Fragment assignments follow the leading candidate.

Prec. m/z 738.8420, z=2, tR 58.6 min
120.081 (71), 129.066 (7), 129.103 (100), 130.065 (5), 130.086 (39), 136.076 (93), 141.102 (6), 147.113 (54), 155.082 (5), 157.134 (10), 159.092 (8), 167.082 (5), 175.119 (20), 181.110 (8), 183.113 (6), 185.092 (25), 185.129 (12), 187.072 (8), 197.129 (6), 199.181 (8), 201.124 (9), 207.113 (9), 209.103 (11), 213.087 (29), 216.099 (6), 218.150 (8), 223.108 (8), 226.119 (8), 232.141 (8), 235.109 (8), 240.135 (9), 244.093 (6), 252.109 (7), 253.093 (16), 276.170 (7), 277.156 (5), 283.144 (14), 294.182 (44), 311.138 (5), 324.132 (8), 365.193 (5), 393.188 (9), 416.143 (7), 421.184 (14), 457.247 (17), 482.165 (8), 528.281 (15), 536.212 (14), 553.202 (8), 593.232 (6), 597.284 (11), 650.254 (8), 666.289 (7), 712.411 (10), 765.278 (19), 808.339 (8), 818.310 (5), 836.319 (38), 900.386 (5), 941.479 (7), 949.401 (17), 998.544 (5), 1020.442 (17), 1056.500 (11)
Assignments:
- 147.113: y1
- 294.182: y2
- 457.247: y3
- 528.281: y4
- 941.479: y9
- 1056.500: y10
- 597.284: y11^2
- 213.087: b2
- 421.184: b4
- 536.212: b5
- 593.232: b6
- 650.254: b7
- 765.278: b8
- 836.319: b9
- 949.401: b10
- 1020.442: b11
- 129.103: y1-H2O
- 130.086: y1-NH3
- 276.170: y2-H2O
- 277.156: y2-NH3
- 818.310: b9-H2O
- 185.092: a2
- 393.188: a4
- 157.134: internal AI-CO
- 181.110: internal AH-CO
- 185.129: internal AI
- 187.072: internal DA
- 207.113: internal AY-CO
- 209.103: internal AH
- 235.109: internal AY
- 244.093: internal GDA
- 253.093: internal HD
- 283.144: internal YF-CO
- 311.138: internal YF
- 324.132: internal AHD
- 120.081: immonium F
- 136.076: immonium Y
Top candidate: [+26.0157]-DAAHDGGDAIAYFK
Estimated probability: 0.80
Neutral mass: 1475.669 Da

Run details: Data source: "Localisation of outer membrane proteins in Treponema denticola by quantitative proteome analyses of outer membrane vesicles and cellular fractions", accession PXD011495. The sample material stems from Treponema denticola ATCC 35405. Conditions of this sample: strain: ATCC 35405. The protease here was trypsin. Spectra from Q Exactive, fragmentation method HCD.